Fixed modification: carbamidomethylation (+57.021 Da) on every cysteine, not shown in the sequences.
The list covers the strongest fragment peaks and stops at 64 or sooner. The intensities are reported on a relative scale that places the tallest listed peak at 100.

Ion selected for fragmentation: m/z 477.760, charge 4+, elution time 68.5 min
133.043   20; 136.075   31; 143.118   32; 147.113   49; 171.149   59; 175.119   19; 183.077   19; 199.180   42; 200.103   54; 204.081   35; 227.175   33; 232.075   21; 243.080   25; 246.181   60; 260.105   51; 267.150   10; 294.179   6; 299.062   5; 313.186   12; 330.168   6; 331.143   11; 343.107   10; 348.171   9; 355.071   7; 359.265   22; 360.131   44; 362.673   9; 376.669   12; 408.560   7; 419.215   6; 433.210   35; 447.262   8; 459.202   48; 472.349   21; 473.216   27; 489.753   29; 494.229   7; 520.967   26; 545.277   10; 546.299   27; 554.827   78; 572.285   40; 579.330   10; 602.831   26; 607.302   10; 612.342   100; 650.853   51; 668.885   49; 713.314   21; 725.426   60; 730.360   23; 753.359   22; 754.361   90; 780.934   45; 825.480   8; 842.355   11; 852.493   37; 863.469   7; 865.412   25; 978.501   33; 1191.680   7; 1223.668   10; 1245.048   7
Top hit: VCAQLIDGAKNEHLIVK, 90%
Chemical formula: C83H142N24O25S; Organism: Caenorhabditis elegans
Ions assigned: 147.113 y1; 246.181 y2; 359.265 y3; 472.349 y4; 852.493 y7; 554.827 y10^2+; 1223.668 y11; 612.342 y11^2+; 408.560 y11^3+; 668.885 y12^2+; 725.426 y13^2+; 260.105 b2; 331.143 b3; 459.202 b4; 572.285 b5; 780.934 y14-NH3^2+; 313.186 internal-AQL; 360.131 internal-CAQ; 473.216 internal-CAQL; 133.043 imm C(cam)

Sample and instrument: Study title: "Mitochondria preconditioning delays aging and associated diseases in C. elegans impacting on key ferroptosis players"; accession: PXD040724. This sample is of Caenorhabditis elegans origin. Experimental condition: material: whole worms; extract: tryptic digest of worm lysate. Cleavage enzyme: trypsin. Measured on Q Exactive.